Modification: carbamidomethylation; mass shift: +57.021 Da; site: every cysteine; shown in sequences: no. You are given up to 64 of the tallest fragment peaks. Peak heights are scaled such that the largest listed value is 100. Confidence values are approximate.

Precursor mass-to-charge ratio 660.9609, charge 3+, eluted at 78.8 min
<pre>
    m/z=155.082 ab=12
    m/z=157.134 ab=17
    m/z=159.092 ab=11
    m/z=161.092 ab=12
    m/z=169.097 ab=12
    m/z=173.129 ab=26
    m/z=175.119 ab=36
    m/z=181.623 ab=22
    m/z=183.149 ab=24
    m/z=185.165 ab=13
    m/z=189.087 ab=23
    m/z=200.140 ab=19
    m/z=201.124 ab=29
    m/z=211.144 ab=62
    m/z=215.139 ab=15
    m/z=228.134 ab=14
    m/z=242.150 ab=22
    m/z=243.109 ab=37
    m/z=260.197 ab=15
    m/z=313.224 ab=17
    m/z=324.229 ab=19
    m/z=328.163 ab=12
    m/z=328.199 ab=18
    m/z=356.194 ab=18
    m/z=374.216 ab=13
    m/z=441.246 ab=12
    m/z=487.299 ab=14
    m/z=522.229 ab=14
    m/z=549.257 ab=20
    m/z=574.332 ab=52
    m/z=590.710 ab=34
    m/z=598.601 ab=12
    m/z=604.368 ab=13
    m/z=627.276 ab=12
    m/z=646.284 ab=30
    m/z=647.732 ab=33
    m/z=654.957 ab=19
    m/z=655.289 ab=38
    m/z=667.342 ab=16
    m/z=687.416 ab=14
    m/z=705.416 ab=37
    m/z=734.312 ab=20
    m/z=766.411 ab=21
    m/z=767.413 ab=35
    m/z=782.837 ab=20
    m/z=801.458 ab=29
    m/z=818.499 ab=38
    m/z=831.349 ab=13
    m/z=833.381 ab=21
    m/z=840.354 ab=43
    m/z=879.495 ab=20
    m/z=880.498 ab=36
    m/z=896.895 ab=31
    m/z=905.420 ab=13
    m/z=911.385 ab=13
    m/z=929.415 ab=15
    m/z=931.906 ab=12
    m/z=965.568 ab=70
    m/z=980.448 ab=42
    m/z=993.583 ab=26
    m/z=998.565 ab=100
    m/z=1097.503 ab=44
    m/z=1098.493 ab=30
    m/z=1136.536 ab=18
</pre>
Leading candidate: TSIDAYDNFDNISLAQR and a calcium ion in place of two protons (+37.947 Da), position not fixed by the fragments
Estimated confidence: 90%
Peak identities: 161.09 = a2, 175.12 = y1, 189.09 = b2, 374.22 = y3, 487.30 = y4, 574.33 = y5, 627.28 = y16 3+, 654.96 = parent-H2O 3+, 655.29 = parent-NH3 3+, 687.42 = y6, 782.84 = y13 2+, 801.46 = y7, 831.35 = y14-H2O 2+, 840.35 = y14 2+, 896.90 = y15 2+, 931.91 = y16-NH3 2+

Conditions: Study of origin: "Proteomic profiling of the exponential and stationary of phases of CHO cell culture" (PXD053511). The sample originates from Cricetulus griseus. The sample: strain: CHO-K1GS (non-antibody producing); material: cell pellet; medium: CD FortiCHO with 4 mM L-glutamine; treatment: cycloheximide before harvest; dose: 100 µg/ml for 5 min; time: 96 h (exponential phase). Proteolysis was carried out with trypsin. Fragmentation by HCD; spectra measured on Orbitrap Eclipse.